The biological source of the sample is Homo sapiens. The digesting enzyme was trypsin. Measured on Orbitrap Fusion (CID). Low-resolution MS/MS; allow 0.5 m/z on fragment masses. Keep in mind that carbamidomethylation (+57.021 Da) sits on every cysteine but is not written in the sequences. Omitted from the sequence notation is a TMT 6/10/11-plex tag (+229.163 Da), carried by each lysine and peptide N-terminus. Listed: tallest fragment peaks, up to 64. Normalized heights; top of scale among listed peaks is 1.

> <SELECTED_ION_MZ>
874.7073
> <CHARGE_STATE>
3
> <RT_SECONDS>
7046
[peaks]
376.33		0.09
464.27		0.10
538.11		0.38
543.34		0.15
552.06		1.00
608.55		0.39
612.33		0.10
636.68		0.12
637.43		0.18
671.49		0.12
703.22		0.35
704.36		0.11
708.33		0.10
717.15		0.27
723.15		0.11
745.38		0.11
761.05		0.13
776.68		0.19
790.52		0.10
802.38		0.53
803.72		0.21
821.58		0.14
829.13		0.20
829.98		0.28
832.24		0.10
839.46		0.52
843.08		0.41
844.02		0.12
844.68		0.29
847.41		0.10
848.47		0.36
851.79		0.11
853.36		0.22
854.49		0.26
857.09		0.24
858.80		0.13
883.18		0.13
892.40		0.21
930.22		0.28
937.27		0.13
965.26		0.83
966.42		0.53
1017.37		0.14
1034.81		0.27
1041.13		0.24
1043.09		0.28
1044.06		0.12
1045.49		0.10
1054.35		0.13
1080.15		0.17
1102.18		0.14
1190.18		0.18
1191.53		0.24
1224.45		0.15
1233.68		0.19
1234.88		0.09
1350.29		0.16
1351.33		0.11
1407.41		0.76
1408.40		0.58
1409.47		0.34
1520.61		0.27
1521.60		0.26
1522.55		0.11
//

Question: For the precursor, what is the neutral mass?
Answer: Result 2621.100 Da; calc: (m/z − 1.00728) × 3.

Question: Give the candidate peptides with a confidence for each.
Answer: ALECVYHLGCFCCCVCER (prob. 99%)

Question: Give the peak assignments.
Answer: y3 = 464.27; b3 = 543.34; b7++ = 552.06; b8++ = 608.55; b9++ = 636.68; b4 = 703.22; b10++ = 717.15; y5 = 723.15; y11++ = 761.05; b11++ = 790.52; b5 = 802.38; y12++ = 829.13; y6 = 883.18; b6 = 965.26; b6 isotope = 966.42; y7 = 1043.09; y7 isotope = 1044.06; b15++ = 1080.15; y8 = 1190.18; b17++ = 1224.45; y9 = 1350.29; y9 isotope = 1351.33; y10 = 1407.41; y10 isotope = 1408.40; y11 = 1520.61; y11 isotope = 1521.60

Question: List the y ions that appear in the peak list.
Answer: y3, y5, y6, y7, y8, y9, y10, y11 and y12.

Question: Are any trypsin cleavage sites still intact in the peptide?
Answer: No site was missed.

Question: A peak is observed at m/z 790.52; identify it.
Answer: The ion b11++ accounts for m/z 790.52: the first 11 residues (ALECVYHLGCF), charge 2+.

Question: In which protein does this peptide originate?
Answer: LIM homeobox transcription factor 1-beta (LMX1B, O60663), residues 131 to 148.